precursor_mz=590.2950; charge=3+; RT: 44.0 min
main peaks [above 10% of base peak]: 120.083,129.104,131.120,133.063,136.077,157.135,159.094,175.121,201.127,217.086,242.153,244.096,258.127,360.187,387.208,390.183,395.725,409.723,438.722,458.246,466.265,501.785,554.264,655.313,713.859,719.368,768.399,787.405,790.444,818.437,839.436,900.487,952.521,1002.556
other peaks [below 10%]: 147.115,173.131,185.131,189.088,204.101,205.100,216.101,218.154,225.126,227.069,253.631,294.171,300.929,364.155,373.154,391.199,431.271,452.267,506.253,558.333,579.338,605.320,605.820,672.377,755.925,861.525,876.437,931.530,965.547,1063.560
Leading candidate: DQVTDFYLDNPGEKK
Reliability: 90%
Modified residues: none | Elemental formula: C78H117N19O28 | Calculated monoisotopic mass: 1767.8315 Da | Mass error: +17.9 ppm | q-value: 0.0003 | Measured neutral mass: 1767.863 Da | Residues whose order the peaks leave open: D1-Q2, T4-D5, P11-K14
Annotated peaks: 120.083: F immonium, 129.104: y1-H2O, 136.077: Y immonium, 147.115: y1, 216.101: a2, 227.069: b2-NH3, 244.096: b2, 558.333: y5, 605.820: y10++, 672.377: y6, 713.859: y12++, 787.405: y7, 900.487: y8, 1063.560: y9
Further peaks fit a co-eluting peptide: HRPDVNVLAITYSER, charge 3, m/z 590.66; its peaks: 175.121: y1, 294.171: b2, 391.199: y3, 506.253: b4, 554.264: y4, 605.320: b5, 655.313: y5, 719.368: b6, 768.399: y6, 818.437: b7, 839.436: y7, 931.530: b8, 952.521: y8, 1002.556: b9

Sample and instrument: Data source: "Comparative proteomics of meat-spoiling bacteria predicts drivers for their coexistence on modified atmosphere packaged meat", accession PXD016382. Sample details: material: bacterial cells; medium: meat simulation medium; time: exponential growth phase. The peptides come from proteins digested with trypsin. Precursors were fragmented using HCD; instrument: Q Exactive HF-X.